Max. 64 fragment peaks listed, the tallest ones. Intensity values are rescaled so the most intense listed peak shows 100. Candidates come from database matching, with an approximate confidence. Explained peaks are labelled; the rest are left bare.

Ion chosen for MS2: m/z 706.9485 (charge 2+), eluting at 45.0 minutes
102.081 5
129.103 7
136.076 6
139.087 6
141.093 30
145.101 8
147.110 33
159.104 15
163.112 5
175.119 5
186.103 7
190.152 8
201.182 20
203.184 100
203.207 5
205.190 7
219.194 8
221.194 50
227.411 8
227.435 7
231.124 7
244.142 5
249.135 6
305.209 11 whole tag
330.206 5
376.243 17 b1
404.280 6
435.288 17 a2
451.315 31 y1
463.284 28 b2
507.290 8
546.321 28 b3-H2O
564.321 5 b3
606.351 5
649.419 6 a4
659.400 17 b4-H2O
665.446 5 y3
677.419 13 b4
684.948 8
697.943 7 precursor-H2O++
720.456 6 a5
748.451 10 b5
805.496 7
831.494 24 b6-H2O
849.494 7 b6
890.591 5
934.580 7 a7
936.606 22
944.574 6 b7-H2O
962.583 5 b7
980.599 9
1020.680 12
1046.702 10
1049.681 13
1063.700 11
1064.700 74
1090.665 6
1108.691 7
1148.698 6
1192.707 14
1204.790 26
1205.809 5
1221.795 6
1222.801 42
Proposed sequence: (itraq8)-ASTLATLK(itraq8)
Assignment confidence: near certain, 99%
Formula: C49[13C]14H113N15[15N]2O18
Calculated monoisotopic mass: 1411.8860 Da
Error: -2.5 ppm
Matched intensity: 27%
Residues whose order the peaks leave open: none

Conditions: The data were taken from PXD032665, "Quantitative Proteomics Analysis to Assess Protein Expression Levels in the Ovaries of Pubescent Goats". Taxon: Capra hircus. The sample: strain: Anhui white goat; material: ovary; itraq mix: prepubertal and pubertal ovaries. Digestion enzyme: trypsin. The instrument was Q Exactive HF.